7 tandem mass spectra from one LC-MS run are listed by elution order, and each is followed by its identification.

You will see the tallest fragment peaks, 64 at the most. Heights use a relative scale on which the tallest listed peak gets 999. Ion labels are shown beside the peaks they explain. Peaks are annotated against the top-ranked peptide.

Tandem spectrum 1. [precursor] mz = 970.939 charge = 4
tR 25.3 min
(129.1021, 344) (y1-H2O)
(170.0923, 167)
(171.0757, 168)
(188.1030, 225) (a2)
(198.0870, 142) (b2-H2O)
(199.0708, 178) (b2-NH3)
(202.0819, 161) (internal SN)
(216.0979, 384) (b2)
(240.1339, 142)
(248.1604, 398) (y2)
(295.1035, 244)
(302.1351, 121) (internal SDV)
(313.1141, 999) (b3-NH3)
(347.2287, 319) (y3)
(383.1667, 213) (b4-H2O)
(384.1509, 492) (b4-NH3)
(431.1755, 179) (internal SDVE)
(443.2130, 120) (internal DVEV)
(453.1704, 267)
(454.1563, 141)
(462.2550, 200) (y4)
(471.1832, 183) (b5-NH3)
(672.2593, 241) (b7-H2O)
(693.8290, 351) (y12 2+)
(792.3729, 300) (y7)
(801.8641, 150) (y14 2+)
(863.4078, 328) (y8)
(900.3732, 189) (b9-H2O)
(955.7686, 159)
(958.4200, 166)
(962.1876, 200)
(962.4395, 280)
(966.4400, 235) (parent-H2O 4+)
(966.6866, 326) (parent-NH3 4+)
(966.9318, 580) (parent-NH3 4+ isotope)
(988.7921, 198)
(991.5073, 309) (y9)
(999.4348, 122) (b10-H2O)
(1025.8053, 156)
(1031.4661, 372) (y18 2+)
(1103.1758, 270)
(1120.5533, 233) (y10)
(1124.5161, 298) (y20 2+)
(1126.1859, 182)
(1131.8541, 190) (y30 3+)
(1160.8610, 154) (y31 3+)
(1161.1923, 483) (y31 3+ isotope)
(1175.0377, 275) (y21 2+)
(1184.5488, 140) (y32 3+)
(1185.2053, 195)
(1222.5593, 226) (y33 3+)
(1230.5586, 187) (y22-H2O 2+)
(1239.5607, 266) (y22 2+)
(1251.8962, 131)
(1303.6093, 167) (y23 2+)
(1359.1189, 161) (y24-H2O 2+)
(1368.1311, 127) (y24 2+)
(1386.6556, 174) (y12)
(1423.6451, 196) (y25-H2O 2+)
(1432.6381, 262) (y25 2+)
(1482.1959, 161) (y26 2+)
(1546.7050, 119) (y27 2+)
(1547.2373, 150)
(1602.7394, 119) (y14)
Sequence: QSNASSDVEVEEKETSVSKEDTDHEEKASNEDVTK [0.99]
Cleavages seen: 22 of 34 | Protein: PC4 and SFRS1-interacting protein (PSIP1, O75475) | Position in protein: 101-135

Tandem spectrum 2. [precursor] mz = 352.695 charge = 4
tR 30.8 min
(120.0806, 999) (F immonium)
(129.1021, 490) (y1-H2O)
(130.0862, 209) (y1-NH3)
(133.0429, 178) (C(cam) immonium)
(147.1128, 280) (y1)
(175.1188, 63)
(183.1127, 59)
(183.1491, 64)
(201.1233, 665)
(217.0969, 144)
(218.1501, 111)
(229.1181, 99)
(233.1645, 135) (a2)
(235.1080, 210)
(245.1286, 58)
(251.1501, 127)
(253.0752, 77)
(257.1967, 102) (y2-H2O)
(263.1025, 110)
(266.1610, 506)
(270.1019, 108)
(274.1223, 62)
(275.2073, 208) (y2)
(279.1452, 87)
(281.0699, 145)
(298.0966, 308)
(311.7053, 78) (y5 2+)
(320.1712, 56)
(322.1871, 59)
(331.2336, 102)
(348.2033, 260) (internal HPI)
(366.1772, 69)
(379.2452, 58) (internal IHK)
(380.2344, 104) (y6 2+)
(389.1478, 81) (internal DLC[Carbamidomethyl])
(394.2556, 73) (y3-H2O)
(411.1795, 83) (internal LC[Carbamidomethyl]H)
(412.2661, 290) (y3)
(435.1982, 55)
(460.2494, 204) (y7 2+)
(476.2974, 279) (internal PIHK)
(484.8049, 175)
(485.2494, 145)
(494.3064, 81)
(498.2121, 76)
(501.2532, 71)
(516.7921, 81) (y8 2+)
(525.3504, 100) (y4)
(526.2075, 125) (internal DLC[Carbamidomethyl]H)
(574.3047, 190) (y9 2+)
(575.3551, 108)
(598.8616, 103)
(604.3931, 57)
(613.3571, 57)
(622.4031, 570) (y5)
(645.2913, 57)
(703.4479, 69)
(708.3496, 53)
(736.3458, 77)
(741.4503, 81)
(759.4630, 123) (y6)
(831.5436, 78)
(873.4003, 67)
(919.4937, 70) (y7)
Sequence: LFDLC[Carbamidomethyl]HPIHKK [0.99]
Cleavages seen: 9 of 10 | Protein: Structural maintenance of chromosomes protein 1B (SMC1B, Q8NDV3) | Position in protein: 519-529

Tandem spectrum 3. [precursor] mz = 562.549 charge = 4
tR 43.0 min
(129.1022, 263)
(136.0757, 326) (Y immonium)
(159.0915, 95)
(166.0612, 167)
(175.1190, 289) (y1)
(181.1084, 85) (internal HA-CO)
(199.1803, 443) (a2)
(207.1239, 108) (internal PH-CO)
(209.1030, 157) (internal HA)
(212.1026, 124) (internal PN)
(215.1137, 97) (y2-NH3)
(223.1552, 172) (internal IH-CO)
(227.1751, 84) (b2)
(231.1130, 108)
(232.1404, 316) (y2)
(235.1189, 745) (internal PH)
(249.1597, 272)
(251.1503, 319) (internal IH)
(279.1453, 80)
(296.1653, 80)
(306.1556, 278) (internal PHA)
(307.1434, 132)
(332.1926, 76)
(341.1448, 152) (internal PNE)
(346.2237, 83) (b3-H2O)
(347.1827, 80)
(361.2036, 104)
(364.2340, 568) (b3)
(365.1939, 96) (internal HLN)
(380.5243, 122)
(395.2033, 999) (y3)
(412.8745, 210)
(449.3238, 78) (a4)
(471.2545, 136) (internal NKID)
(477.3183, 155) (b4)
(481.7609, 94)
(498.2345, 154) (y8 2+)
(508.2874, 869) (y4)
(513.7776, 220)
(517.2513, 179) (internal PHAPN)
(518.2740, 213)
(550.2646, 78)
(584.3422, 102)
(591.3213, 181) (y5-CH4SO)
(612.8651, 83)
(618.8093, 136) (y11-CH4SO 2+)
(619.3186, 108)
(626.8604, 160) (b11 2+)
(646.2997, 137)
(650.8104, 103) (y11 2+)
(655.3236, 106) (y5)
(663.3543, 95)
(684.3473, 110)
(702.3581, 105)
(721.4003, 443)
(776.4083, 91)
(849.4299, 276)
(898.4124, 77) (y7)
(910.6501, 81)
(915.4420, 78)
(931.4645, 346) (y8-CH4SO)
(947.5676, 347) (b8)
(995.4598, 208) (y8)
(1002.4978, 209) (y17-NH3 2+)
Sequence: LIHLNKIDPHAPNEM[Oxidation]LYGR [0.99]
Cleavages seen: 11 of 18 | Protein: Glutathione S-transferase LANCL1 (LANCL1, O43813) | Position in protein: 137-155

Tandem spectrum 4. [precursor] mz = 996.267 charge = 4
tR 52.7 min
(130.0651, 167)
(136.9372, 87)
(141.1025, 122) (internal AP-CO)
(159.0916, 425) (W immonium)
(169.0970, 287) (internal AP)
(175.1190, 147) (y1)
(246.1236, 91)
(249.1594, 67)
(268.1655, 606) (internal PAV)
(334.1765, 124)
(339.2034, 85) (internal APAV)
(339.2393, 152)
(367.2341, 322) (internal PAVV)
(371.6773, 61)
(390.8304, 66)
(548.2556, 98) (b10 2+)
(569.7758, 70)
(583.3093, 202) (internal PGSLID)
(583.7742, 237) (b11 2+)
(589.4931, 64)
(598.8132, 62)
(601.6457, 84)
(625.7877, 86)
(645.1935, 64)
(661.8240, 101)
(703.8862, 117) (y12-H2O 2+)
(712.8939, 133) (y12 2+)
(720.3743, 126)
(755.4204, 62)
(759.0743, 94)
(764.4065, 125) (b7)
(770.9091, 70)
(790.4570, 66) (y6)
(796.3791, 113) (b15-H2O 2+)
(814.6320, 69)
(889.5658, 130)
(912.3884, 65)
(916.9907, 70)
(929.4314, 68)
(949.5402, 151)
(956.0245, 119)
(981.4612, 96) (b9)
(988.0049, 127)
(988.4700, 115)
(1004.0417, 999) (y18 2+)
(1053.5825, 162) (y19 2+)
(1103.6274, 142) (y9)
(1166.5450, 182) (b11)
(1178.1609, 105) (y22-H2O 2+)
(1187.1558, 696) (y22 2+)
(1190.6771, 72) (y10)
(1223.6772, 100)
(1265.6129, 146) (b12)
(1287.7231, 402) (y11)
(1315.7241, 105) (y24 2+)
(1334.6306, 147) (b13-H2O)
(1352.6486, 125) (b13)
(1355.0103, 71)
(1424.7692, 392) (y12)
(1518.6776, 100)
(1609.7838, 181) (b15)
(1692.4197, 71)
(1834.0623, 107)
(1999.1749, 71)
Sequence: INNAHTIGC[Carbamidomethyl]NAVSWAPAVVPGSLIDHPSGQKPNYIKR [0.90]
Cleavages seen: 15 of 36 | Protein: Protein SEC13 homolog (SEC13, P55735) | Position in protein: 145-181

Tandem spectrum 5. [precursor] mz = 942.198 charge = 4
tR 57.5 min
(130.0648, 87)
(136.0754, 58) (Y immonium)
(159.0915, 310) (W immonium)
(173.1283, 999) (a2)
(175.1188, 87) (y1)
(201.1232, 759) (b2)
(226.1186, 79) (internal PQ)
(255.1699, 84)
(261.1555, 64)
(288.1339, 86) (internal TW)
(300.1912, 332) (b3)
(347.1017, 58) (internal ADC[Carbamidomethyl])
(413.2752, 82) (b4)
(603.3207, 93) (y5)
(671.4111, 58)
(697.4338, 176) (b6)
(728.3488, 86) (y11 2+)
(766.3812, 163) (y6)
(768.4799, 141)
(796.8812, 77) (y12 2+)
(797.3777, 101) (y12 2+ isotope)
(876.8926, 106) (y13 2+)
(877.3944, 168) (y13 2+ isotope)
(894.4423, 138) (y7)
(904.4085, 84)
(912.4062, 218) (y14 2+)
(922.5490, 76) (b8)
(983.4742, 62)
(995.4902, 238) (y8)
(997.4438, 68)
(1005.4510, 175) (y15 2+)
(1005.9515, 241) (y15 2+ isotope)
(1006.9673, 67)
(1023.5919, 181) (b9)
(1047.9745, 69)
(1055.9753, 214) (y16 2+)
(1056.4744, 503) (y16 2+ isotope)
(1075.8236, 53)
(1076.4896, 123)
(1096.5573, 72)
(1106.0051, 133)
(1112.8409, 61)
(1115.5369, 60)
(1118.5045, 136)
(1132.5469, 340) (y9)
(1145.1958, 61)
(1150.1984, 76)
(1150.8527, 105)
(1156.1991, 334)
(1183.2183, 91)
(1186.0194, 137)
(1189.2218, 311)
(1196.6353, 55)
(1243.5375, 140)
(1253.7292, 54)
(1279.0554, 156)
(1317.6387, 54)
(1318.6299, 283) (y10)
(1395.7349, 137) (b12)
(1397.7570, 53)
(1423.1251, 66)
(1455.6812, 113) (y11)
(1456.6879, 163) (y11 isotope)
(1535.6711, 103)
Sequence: SLVLQRPQTWADC[Carbamidomethyl]VTWAC[Carbamidomethyl]HHWHTQYSNNIR isolated at M+1 [0.90]
Cleavages seen: 20 of 29 | Protein: Ubiquitin-like modifier-activating enzyme 1 (UBA1, P22314) | Position in protein: 694-723

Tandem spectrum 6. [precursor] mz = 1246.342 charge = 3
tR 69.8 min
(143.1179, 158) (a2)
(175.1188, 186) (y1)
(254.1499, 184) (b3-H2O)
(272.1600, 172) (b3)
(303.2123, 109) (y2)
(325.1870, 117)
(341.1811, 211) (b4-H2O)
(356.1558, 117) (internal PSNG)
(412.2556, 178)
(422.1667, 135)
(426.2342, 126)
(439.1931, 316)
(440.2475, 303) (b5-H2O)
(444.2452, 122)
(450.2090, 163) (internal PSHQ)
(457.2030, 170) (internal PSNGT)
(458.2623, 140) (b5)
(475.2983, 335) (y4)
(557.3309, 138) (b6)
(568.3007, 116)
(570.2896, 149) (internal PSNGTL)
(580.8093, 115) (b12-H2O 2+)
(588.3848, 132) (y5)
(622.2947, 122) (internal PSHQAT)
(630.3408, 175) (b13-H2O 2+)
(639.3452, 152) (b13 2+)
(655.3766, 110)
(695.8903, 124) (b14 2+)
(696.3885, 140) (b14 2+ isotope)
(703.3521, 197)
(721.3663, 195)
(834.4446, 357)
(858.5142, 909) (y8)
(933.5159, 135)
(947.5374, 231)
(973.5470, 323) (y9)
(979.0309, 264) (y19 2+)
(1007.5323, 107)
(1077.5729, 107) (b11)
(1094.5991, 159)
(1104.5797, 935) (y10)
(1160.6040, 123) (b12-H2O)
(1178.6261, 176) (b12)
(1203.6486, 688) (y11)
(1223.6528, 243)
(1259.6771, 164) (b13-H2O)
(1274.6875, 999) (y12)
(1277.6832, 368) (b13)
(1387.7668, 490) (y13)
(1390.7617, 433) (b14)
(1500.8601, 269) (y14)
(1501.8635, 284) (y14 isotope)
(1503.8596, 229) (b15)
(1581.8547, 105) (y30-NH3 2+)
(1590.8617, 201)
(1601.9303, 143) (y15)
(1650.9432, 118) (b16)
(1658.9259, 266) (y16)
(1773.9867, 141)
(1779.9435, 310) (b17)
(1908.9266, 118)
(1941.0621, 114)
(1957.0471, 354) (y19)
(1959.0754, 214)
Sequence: GITSVVPSHQATVLLFEPSNGTLLAVMDGNVITAKR isolated at M+1 [0.90]
Cleavages seen: 23 of 35 | Protein: Ketimine reductase mu-crystallin (CRYM, Q14894) | Position in protein: 84-119

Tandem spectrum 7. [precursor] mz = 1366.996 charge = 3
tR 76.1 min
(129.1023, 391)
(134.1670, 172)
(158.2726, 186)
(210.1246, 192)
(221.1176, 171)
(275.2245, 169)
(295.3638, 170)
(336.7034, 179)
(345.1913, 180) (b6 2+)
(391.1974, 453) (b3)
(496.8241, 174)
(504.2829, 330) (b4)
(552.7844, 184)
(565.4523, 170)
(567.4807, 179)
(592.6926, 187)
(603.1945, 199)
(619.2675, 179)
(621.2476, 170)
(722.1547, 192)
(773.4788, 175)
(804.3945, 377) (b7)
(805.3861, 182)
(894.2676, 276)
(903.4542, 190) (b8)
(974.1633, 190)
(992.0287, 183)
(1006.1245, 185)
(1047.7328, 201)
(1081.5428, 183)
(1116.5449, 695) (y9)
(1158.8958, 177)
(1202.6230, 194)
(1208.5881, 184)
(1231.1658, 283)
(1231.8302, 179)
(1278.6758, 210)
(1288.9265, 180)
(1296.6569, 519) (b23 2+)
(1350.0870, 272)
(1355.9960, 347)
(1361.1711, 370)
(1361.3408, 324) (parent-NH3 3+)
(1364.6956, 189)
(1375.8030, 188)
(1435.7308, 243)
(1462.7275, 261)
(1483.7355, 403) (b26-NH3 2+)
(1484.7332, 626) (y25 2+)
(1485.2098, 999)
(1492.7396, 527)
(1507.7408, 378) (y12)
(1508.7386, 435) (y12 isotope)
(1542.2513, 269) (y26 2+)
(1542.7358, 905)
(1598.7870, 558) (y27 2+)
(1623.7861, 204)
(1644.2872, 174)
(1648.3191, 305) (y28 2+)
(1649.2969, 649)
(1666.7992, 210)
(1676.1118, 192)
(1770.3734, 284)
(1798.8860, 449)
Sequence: KFDLGQDVIDFTGHALALYRTDDYLDQPC[Carbamidomethyl]LETVNR [0.90]
Cleavages seen: 9 of 34 | Protein: Rab GDP dissociation inhibitor alpha (GDI1, P31150) | Position in protein: 174-208

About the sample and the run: Species sampled: Homo sapiens. Experimental condition: clinical group: histologically normal; time: fetal; material: ovary; extract: basic reversed-phase peptide fractionation; method: basic reversed-phase fractionation, LTQ Orbitrap Elite; fraction: 02. Proteins were subjected to digestion with trypsin. Fragmented by HCD.